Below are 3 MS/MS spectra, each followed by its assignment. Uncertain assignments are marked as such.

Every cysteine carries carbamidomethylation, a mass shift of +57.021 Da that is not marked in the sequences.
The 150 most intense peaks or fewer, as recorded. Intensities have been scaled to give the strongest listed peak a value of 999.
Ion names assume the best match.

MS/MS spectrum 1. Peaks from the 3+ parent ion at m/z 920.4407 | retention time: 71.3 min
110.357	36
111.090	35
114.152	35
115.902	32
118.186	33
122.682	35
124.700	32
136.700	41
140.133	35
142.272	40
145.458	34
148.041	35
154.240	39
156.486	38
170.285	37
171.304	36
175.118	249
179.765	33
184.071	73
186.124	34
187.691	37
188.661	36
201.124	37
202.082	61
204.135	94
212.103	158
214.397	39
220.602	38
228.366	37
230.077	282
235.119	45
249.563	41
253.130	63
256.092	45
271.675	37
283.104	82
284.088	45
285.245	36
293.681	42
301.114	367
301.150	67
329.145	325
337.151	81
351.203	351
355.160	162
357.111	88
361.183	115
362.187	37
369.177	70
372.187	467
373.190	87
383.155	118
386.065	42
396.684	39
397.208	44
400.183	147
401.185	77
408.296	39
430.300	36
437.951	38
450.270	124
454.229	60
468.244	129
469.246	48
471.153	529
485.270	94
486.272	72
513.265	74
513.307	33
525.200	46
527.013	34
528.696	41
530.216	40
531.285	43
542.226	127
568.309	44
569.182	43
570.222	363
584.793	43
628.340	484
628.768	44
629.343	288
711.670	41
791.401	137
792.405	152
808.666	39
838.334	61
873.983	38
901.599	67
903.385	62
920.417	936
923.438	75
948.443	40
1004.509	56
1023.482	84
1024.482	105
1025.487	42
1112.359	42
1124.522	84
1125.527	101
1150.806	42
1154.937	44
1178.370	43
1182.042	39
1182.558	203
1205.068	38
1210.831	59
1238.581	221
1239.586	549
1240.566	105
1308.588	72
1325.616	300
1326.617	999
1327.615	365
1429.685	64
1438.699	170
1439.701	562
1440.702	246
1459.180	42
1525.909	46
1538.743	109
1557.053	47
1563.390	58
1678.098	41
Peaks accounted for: y1+ +R = 175.118, y3+ +AD = 361.183, y5+ +GI = 531.285, y7+ +YP = 791.401, y9+ +TM = 1023.482, y10+ +T = 1124.522, y12+ +GG = 1238.581, y13+ +S = 1325.616, b4+ = 513.307, b5+ +D = 628.340, y13-NH3+ = 1308.588, a2+ = 201.124, y3+ iso1 = 362.187, b5+ iso1 = 629.343, y9+ iso1 = 1024.482, y9+ iso2 = 1025.487, y10+ iso1 = 1125.527
Top hit: DIRKDLYANN(deam)VMSGGTTMYPGIADR
P(correct): 0.55
Also possible: DIRKDLYAN(deam)NVMSGGTTMYPGIADR (0.35)
The doubt is over which residue is modified.
Protein match: Actin, alpha skeletal muscle (ACTA1, P68133)
Measured neutral mass: 2758.300 Da

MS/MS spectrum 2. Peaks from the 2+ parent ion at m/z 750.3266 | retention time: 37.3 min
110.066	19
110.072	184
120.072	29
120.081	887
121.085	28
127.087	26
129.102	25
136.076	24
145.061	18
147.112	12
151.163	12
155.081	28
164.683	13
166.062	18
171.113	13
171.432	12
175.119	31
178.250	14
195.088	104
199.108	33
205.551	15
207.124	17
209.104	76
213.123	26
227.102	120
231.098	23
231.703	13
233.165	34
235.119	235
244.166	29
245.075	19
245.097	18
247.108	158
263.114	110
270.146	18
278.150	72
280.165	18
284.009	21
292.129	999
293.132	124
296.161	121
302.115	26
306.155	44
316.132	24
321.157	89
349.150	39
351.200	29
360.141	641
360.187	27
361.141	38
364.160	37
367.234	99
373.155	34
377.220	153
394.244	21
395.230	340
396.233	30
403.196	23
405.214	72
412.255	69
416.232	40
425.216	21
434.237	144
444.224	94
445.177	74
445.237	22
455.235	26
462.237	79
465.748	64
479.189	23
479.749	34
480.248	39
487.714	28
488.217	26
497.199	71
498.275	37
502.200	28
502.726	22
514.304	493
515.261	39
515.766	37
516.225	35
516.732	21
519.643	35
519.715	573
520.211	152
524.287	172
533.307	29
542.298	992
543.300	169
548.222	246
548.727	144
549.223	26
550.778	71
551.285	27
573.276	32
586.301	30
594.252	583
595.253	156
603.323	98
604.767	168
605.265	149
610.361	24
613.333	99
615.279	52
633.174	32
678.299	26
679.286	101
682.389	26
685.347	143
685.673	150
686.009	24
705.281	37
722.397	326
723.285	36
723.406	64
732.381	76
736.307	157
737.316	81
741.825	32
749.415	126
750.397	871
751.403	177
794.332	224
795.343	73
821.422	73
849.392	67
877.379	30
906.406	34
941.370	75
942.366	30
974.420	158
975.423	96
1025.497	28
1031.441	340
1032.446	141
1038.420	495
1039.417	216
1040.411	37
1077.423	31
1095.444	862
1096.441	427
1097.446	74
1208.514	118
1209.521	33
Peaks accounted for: y3+ +PED = 360.141, y4+ +H = 497.199, y5+ +P = 594.252, y7+ +AE = 794.332, y8+ +M(ox) = 941.370, y9+ +P = 1038.420, y9++ = 519.715, y10+ +G = 1095.444, y10++ = 548.222, y11++ +L = 604.767, y12++ +F = 678.299, b2+ +SG = 145.061, b3+ +F = 292.129, b4+ +L = 405.214, b5+ +G = 462.237, b9+ = 906.406, y2-H2O+ = 245.075, y4-H2O+ = 479.189, y6-H2O+ = 705.281, y9-CH4SO+ = 974.420, y9-CH4SO++ = 487.714, y10-CH4SO+ = 1031.441, y10-H2O+ = 1077.423, y10-CH4SO++ = 516.225, b5-H2O+ = 444.224, a4+ = 377.220, a5+ = 434.237, int. GP-CO = 127.087, int. GP = 155.081, int. LG = 171.113, int. EP-CO = 199.108, int. PH-CO = 207.124, int. EP = 227.102, int. PH = 235.119, int. PM(ox) = 245.097, int. GPM(ox) = 302.115, int. PM(ox)A = 316.132, int. EPH = 364.160, int. GPM(ox)A = 373.155, int. PM(ox)AE = 445.177, int. PM(ox)AEPH = 679.286, imm(H) = 110.072, imm(F) = 120.081, imm(F) iso1 = 121.085, b3+ iso1 = 293.132, y3+ iso1 = 361.141, y9-CH4SO++ iso1 = 488.217, y10-CH4SO++ iso1 = 516.732, y10++ iso1 = 548.727, y5+ iso1 = 595.253, y11++ iso1 = 605.265, y8+ iso1 = 942.366, y9-CH4SO+ iso1 = 975.423, y10-CH4SO+ iso1 = 1032.446, y9+ iso1 = 1039.417, y9+ iso2 = 1040.411, y10+ iso1 = 1096.441, y10+ iso2 = 1097.446
Top hit: SGFLGPM(ox)AEPHPED
P(correct): 0.99
PTMs: oxidation on M7
Elemental formula: C65H94N16O23S
Protein match: Transcription factor Gibbin (AHDC1, Q5TGY3)
Measured neutral mass: 1498.639 Da

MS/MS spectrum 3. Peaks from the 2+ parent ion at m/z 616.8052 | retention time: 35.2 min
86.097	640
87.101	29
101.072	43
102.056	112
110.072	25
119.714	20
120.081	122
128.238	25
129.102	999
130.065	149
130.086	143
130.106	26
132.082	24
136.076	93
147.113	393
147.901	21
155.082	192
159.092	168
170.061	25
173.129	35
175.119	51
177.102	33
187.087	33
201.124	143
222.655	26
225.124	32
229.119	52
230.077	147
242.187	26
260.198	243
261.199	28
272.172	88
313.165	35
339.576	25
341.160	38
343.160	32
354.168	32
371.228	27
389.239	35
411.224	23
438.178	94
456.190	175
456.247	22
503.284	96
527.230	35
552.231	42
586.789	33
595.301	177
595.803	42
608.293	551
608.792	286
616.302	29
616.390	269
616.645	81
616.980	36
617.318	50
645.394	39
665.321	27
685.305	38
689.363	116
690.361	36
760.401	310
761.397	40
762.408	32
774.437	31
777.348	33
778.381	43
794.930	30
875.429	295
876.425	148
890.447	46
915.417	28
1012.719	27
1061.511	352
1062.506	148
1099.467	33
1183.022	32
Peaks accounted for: y1+ +K = 147.113, y2+ +L = 260.198, y3+ +E = 389.239, y4+ +N = 503.284, y5+ +W = 689.363, y6+ +A = 760.401, y7+ +D = 875.429, y8+ +W = 1061.511, y1-H2O+ = 129.102, y1-NH3+ = 130.086, y2-H2O+ = 242.187, y3-H2O+ = 371.228, b2-NH3+ = 341.160, b3-NH3+ = 456.190, b4-NH3+ = 527.230, parent-NH3++ = 608.293, imm(L/I) = 86.097, imm(E) = 102.056, imm(W) = 159.092, imm(L/I) iso1 = 87.101, y1-H2O+ iso1 = 130.106, y2+ iso1 = 261.199, parent-NH3++ iso1 = 608.792, y5+ iso1 = 690.361, y6+ iso1 = 761.397, y7+ iso1 = 876.425, y8+ iso1 = 1062.506
Top hit: (carb)-KWDAWNELK
P(correct): 0.99
PTMs: carbamylation on the N-terminus
Elemental formula: C57H81N15O16
Protein match: Acyl-CoA-binding protein (DBI, P07108)
Measured neutral mass: 1231.596 Da

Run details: The sample was sourced from Homo sapiens. Which fragmentation method? HCD.